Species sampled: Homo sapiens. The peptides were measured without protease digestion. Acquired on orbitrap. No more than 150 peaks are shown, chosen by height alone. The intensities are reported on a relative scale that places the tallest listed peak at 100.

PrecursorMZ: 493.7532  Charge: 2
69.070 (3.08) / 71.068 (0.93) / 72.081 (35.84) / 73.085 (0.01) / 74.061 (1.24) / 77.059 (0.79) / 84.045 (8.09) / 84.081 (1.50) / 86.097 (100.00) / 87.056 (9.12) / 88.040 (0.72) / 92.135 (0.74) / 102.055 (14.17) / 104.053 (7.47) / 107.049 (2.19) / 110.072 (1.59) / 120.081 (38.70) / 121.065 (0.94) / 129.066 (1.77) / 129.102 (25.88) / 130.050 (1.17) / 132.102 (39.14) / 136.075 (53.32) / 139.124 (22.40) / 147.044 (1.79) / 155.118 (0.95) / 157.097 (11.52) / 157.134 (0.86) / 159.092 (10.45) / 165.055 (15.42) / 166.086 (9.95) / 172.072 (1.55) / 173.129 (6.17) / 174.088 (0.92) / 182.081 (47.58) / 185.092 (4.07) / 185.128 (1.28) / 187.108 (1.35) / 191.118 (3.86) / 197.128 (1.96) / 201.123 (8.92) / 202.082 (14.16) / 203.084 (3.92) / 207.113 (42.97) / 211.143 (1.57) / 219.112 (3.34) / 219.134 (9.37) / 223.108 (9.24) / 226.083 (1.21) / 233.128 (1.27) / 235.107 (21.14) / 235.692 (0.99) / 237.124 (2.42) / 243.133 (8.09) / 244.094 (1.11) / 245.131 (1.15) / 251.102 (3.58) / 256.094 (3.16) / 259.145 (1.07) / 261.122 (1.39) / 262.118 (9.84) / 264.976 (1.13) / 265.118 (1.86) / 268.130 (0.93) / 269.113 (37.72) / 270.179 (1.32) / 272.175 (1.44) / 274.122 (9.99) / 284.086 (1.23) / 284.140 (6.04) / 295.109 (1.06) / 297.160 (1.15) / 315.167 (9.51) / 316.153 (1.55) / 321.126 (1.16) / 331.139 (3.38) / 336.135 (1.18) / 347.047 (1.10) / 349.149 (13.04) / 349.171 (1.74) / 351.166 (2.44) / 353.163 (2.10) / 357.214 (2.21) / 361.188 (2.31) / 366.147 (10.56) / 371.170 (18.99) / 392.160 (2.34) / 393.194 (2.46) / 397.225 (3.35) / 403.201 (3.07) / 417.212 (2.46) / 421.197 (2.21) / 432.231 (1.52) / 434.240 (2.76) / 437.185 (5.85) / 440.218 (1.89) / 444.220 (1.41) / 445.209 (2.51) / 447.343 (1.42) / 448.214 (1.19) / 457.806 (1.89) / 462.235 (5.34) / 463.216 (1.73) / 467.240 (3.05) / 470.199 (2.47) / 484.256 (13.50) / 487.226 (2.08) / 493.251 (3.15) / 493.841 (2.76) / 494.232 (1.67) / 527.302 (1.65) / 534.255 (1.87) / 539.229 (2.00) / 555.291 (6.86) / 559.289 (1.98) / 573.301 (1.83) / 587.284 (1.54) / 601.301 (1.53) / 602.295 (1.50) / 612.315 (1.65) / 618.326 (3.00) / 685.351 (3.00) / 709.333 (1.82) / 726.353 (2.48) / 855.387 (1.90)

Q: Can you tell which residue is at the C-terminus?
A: L/I, leucine or isoleucine.

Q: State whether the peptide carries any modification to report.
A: None.

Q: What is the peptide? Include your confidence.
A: SPWLAGNEL
Conf.: 99%
Alternative assignments: none found

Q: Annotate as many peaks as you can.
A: [(84.045, "immonium E-H2O"), (86.097, "immonium L/I"), (87.056, "immonium N"), (102.055, "immonium E"), (132.102, "y1"), (157.097, "a2"), (159.092, "immonium W"), (185.092, "b2"), (243.133, "y2-H2O"), (353.163, "b3-H2O"), (371.170, "b3"), (397.225, "int(PWL)"), (484.256, "b4"), (555.291, "b5"), (612.315, "b6"), (709.333, "b7-NH3"), (726.353, "b7"), (855.387, "b8")]

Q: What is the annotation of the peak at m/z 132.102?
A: Ion y1 is the peak at m/z 132.102: the last residue (L), charge 1+.

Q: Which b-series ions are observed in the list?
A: b2, b3, b4, b5, b6, b7 and b8.

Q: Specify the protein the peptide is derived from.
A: Aminoacyl tRNA synthase complex-interacting multifunctional protein 2 (AIMP2, Q13155), residues 266 to 274.

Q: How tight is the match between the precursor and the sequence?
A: The mass error is +5.0 ppm, as the calculated m/z is 493.7507.